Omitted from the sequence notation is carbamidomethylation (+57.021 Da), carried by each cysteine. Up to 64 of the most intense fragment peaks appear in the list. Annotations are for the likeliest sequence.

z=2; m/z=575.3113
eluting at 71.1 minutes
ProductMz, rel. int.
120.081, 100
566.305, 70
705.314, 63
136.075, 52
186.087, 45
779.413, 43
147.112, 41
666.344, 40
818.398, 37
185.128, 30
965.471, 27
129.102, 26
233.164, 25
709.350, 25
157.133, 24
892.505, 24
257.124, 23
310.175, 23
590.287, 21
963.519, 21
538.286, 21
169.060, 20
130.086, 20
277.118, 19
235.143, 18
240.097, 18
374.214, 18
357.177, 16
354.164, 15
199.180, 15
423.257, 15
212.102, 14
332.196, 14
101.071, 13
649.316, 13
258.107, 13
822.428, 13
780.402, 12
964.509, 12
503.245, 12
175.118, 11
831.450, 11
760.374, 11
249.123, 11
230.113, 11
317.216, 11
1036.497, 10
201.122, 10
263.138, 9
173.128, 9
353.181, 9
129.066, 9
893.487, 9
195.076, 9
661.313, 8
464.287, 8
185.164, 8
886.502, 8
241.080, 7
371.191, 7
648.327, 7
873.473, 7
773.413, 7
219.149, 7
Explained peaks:
- y(1), 147.112
- y(2), 310.175
- y(3), 423.257
- y(4), 538.286
- y(5), 666.344
- y(7), 892.505
- b(2), 258.107
- b(3), 371.191
- y(1)-H2O, 129.102
- y(1)-NH3, 130.086
- y(5)-H2O, 648.327
- y(5)-NH3, 649.316
- b(2)-H2O, 240.097
- b(2)-NH3, 241.080
- b(3)-H2O, 353.181
- b(3)-NH3, 354.164
- b(6)-H2O, 709.350
- b(7)-H2O, 822.428
- a(1), 101.071
- a(2), 230.113
- parent-H2O^2, 566.305
- int(IQD), 357.177
- Y immonium, 136.075
Candidates:
1) QELIQDLYK | 99%
Calculated monoisotopic mass: 1148.6077 Da; Intensity explained: 39%; Cleavages seen: 7 of 8; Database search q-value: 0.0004; Observed mass: 1148.608 Da; Order taken from the database: Q1-E2

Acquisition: Organism of origin: Marchantia polymorpha. Protease for the digest: trypsin. Instrument: Q Exactive Plus (fragmentation by HCD).